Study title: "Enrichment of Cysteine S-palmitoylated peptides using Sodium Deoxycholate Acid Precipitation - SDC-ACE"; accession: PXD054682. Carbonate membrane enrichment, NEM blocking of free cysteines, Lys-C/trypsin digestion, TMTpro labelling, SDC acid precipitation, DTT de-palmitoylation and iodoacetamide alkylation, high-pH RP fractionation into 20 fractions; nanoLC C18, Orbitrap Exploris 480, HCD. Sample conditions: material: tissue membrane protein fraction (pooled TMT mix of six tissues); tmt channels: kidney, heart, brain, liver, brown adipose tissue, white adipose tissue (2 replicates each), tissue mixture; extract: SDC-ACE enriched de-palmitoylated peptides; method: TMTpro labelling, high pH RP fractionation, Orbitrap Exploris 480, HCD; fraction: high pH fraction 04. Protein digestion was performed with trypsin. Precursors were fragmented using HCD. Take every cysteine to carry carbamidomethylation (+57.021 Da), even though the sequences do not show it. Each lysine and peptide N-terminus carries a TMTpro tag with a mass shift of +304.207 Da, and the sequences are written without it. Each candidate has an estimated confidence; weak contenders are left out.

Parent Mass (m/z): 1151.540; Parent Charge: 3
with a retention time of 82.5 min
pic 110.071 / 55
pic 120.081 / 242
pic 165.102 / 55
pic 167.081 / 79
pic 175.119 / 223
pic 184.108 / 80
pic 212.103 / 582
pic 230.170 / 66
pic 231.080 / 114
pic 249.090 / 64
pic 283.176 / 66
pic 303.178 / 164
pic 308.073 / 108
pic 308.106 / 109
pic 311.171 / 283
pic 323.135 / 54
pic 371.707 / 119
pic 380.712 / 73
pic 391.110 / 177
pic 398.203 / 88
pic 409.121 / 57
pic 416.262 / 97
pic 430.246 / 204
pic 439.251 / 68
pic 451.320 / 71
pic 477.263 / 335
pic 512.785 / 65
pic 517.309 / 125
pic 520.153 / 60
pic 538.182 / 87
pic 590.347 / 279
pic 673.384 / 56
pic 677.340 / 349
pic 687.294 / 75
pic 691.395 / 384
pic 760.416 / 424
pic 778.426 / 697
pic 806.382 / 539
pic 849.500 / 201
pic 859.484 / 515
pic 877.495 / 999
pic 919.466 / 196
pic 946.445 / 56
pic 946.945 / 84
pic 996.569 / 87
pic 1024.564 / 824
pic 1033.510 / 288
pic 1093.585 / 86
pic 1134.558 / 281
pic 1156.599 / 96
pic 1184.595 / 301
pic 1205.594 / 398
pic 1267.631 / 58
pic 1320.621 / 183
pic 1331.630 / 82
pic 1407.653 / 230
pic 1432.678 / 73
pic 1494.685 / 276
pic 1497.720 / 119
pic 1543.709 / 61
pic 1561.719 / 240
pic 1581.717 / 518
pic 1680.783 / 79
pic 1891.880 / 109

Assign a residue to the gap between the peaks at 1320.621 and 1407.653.
A gap of 87.032 fits serine (S), residue mass 87.032.

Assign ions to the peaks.
120.081 = immonium F | 175.119 = y1 | 184.108 = internal PN-CO | 212.103 = internal PN | 231.080 = internal M[Oxidation]T-H2O | 249.090 = internal M[Oxidation]T | 303.178 = y2 | 308.073 = internal CM[Oxidation] | 308.106 = internal FC | 311.171 = internal PNV | 391.110 = internal CM[Oxidation]T-H2O | 398.203 = internal PNVS | 409.121 = internal CM[Oxidation]T | 416.262 = y3 | 477.263 = b2 | 517.309 = y4 | 590.347 = b3 | 673.384 = b4-H2O | 677.340 = y5 | 691.395 = b4 | 760.416 = b5-H2O | 778.426 = b5 | 806.382 = y6 | 849.500 = a6 | 859.484 = b6-H2O | 877.495 = b6 | 919.466 = y7 | 946.445 = y17^2 | 946.945 = y17^2 iso1 | 996.569 = a7 | 1024.564 = b7 | 1033.510 = y8 | 1134.558 = y9 | 1156.599 = a8 | 1184.595 = b8 | 1205.594 = y10 | 1267.631 = b9-CH4SO | 1320.621 = y11 | 1331.630 = b9 | 1407.653 = y12 | 1432.678 = b10 | 1494.685 = y13 | 1497.720 = b11-CH4SO | 1543.709 = b11-H2O | 1561.719 = b11 | 1581.717 = y14 | 1680.783 = y15 | 1891.880 = y17

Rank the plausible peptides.
1) GDITSVFCM[Oxidation]TEPNVSSSDATNIECTIQR: confident

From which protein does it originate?
Acyl-CoA dehydrogenase family member 11 (Acad11, Q80XL6, Mus musculus), residues 497 to 524.

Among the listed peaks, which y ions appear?
y1, y2, y3, y4, y5, y6, y7, y8, y9, y10, y11, y12, y13, y14, y15 and y17.